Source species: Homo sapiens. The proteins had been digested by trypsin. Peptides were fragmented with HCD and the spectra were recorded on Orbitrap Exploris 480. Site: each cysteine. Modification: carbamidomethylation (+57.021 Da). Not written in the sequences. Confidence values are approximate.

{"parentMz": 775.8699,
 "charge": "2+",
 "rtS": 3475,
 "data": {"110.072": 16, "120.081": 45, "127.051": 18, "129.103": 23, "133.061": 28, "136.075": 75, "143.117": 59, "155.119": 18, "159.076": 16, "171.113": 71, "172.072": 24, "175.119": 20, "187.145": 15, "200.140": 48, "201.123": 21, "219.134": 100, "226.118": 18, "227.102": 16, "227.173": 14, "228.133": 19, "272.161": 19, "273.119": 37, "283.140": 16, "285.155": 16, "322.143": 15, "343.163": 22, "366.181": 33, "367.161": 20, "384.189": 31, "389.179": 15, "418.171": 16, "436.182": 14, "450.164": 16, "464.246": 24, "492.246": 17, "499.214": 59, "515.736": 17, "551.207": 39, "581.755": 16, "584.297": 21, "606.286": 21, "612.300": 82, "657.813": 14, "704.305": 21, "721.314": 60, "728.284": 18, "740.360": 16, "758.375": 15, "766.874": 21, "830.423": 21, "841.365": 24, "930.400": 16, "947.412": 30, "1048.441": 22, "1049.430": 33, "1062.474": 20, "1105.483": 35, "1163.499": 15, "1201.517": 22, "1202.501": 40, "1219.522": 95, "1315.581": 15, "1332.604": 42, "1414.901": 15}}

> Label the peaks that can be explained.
{"y_2": 219.134, "y_8": 830.423, "b_2": 171.113, "b_3": 272.161, "b_5": 492.246, "b_6": 606.286, "b_7": 721.314, "b_9": 947.412, "b_11": 1105.483, "b_12": 1219.522, "b_13": 1332.604, "y_2-H2O": 201.123, "b_12-H2O": 1201.517, "b_12-NH3": 1202.501, "b_13-NH3": 1315.581, "a_2": 143.117, "int(TG)": 159.076, "int(GN)": 172.072, "int(NI-CO)": 200.140, "int(PE)": 227.102, "int(II)": 227.173, "int(NI)": 228.133, "int(TGN)": 273.119, "int(GNI)": 285.155, "int(TGYN)": 436.182, "int(GYND)": 450.164, "int(PETGN)": 499.214, "int(PETGNI)": 612.300, "immonium Y": 136.075}

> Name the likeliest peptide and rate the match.
AVTGYNDPETGNIIS (99%)

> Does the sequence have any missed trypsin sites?
None were missed.

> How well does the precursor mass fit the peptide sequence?
The error is -0.5 ppm relative to the theoretical m/z of 775.8703.

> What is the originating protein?
Desmoplakin (DSP, P15924), residues 2335 to 2349.